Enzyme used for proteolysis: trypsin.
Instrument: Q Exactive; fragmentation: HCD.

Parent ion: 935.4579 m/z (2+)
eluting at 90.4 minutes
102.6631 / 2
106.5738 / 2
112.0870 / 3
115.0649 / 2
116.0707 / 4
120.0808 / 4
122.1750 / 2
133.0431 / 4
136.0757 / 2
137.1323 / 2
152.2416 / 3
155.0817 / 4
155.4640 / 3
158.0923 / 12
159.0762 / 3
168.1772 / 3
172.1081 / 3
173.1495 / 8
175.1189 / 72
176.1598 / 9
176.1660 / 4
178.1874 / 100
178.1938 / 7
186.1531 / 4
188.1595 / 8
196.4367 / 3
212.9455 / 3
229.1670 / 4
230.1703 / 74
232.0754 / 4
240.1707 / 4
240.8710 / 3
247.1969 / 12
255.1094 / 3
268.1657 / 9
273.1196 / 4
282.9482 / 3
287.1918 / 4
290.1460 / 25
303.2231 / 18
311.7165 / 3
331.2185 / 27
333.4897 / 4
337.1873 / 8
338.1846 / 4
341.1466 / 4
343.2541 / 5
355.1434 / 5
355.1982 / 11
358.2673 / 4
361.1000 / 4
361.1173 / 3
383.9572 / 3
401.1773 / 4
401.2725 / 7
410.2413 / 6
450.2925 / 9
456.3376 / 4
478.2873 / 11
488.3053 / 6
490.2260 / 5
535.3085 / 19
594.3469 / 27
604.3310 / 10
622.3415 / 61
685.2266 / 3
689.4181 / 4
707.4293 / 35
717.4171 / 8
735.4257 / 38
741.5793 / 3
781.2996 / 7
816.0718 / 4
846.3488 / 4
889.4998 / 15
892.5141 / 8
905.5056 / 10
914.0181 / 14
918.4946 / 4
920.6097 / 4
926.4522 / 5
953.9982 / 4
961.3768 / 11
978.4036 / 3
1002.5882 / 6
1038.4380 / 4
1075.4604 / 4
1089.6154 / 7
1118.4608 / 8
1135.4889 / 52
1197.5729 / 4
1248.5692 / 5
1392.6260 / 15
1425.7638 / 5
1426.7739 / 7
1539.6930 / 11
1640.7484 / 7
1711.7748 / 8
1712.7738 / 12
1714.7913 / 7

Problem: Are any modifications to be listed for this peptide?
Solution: Yes. What should be reported: a TMT 6/10/11-plex tag on the N-terminus and carbamidomethylation on C11.

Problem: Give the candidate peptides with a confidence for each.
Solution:
- [+229.1629]-TFGSLPGLSMC[+57.0215]AEDR (almost certain)

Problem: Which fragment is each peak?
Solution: 175.12 -> y1; 290.15 -> y2; 490.23 -> y4; 781.30 -> y6; 1038.44 -> y9; 1135.49 -> y10; 1248.57 -> y11; 1392.63 -> y13; 1539.69 -> y14; 331.22 -> b1; 478.29 -> b2; 535.31 -> b3; 622.34 -> b4; 735.43 -> b5; 889.50 -> b7; 1002.59 -> b8; 1089.62 -> b9; 158.09 -> y1-NH3; 273.12 -> y2-NH3; 401.18 -> y3-H2O; 1118.46 -> y10-NH3; 604.33 -> b4-H2O; 717.42 -> b5-H2O; 303.22 -> a1; 450.29 -> a2; 594.35 -> a4; 707.43 -> a5; 926.45 -> precursor-H2O(2+); 155.08 -> internal PG; 232.08 -> internal C[+57.0215]A; 268.17 -> internal LPG; 355.20 -> internal GSLP; 361.12 -> internal C[+57.0215]AE; 112.09 -> Imm-R-NH3; 120.08 -> Imm-F; 133.04 -> Imm-C(cam); 230.17 -> cleaved tag